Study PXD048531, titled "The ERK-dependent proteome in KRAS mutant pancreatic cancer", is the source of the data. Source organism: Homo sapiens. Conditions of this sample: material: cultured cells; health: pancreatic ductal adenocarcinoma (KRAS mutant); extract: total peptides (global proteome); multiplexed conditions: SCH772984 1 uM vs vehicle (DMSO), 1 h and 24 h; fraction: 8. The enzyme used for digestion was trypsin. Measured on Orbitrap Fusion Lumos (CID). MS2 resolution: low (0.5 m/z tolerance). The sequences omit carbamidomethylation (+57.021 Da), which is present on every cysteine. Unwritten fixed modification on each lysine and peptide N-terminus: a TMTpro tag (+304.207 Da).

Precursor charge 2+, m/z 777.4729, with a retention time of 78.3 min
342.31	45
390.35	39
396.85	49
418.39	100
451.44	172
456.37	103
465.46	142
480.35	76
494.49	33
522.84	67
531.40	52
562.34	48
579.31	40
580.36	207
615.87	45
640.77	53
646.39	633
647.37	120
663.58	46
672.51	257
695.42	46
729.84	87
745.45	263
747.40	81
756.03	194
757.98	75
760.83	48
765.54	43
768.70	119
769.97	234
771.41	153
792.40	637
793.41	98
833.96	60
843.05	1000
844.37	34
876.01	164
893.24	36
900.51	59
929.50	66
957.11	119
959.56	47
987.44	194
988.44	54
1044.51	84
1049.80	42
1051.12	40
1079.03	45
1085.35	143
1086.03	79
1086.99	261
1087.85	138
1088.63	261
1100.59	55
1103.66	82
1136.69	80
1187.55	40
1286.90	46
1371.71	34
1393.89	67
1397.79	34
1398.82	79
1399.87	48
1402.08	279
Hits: {"LSLENLEK": "75%"}
Neutral mass: 1552.931 Da
Ions assigned: y2 at 580.36, y1 at 451.44, p-H2O++ at 768.70, b1 at 418.39, b7 at 1103.66, b4 at 747.40, y7 at 1136.69, y2-H2O at 562.34, y6 at 1049.80, a1 at 390.35